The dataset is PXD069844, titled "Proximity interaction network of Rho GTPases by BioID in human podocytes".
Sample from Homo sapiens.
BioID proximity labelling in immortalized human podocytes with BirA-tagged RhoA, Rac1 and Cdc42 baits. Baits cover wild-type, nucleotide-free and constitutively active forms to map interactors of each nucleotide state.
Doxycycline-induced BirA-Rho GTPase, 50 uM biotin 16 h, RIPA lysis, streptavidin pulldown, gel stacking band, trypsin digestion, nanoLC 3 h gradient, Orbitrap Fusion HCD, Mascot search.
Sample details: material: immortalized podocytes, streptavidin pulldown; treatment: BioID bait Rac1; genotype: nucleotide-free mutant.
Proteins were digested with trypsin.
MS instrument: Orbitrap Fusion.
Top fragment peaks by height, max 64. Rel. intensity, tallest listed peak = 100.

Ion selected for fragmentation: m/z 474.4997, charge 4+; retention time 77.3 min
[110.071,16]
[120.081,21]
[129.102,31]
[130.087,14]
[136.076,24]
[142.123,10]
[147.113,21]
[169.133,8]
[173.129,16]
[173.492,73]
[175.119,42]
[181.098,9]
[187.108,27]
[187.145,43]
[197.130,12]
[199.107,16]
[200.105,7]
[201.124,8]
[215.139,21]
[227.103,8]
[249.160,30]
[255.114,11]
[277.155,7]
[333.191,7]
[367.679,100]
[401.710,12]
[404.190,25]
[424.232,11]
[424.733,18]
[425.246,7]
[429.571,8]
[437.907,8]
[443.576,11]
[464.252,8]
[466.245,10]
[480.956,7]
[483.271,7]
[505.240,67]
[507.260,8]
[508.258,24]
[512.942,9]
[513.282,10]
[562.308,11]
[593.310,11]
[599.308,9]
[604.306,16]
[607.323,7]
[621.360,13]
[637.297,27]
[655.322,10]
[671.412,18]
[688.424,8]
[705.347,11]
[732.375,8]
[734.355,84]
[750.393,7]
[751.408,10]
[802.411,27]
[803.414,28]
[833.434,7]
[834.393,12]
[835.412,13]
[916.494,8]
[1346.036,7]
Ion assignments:
| m/z | ion |
|---|---|
| 175.119 | y1 +R |
| 404.190 | y3 +ND |
| 505.240 | y4 +T |
| 604.306 | y5 +V |
| 705.347 | y6 +T |
| 802.411 | y7 +P |
| 401.710 | y7++ |
| 443.576 | y11+++ |
| 512.942 | y13+++ +AH |
| 464.252 | b12+++ |
| 803.414 | b14++ +TN |
| 833.434 | y14-H2O++ |
| 110.071 | imm(H) |
| 120.081 | imm(F) |
Proposed peptides: {"NPFAHVQLK(+58.01)PTVTNDR": 0.60}
Neutral mass: 1893.970 Da